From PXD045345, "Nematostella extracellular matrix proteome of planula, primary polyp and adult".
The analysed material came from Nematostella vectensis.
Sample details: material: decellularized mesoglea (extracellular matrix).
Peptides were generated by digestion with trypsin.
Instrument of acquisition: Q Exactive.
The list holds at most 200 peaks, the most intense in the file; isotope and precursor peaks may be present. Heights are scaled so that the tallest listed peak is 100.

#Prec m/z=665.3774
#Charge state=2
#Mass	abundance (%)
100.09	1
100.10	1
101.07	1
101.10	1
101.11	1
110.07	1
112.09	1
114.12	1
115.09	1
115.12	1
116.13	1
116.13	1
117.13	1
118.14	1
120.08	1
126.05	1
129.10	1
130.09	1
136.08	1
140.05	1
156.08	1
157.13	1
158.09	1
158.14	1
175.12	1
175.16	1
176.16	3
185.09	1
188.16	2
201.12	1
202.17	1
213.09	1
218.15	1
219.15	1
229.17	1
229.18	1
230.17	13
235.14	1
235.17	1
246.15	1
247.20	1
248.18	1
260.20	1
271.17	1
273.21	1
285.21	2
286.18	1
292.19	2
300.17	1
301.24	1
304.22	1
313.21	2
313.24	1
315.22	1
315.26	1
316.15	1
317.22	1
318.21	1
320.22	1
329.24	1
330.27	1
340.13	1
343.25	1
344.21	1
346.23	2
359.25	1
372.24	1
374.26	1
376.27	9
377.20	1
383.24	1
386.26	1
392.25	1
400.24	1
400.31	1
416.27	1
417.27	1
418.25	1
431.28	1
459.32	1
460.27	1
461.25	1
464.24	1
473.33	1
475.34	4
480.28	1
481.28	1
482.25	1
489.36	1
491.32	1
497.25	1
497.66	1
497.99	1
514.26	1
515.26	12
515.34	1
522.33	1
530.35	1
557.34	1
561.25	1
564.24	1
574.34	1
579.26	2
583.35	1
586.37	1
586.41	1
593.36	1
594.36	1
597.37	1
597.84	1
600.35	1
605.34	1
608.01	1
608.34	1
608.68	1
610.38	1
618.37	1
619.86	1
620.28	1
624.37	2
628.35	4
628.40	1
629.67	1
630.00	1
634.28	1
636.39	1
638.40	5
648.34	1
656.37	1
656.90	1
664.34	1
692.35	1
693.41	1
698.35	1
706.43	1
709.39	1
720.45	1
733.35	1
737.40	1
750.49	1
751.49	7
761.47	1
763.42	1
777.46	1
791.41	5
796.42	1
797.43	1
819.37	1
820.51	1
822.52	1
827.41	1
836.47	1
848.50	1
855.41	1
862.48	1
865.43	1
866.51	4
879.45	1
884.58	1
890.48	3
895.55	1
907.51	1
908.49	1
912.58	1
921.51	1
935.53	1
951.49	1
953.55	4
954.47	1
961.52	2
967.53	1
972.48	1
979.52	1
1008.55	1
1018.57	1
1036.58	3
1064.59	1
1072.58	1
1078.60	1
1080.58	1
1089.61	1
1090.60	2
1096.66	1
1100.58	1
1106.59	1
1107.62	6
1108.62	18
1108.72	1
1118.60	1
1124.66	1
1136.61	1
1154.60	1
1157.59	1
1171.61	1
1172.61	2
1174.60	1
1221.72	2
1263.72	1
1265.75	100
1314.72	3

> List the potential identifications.
- (tmt)-M(ox)SDIYVK(tmt): very high

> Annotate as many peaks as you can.
whole tag: 230.17
b(3)-CH4SO: 515.26
y(1): 376.27
y(4): 751.49
b(5)-CH4SO: 791.41
y(3): 638.40
y(6): 953.55
y(2): 475.34
y(5): 866.51
b(4)-CH4SO: 628.35
b(6)-CH4SO: 890.48
b(3): 579.26
b(1): 377.20
b(2)-CH4SO: 400.24
b(4): 692.35
b(5): 855.41
immonium Y: 136.08
prec-H2O^2: 656.37
b(6): 954.47
b(2): 464.24
y(5)-H2O: 848.50
y(6)-H2O: 935.53
y(1)-NH3: 359.25
a(5): 827.41
b(3)-H2O: 561.25

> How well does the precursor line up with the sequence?
The calculated m/z equals 665.3781; accordingly, the error equals -1.0 ppm.

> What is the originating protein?
C2 domain-containing protein (NEMVEDRAFT_v1g98802, A7RZG6), residues 1623 to 1629; the same sequence is also encoded elsewhere (other genes: 2).

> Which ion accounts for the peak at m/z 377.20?
The ion at m/z 377.20 is b(1), corresponding to the first residue (M), charge 1+.

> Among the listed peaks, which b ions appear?
b1, b2, b3, b4, b5 and b6.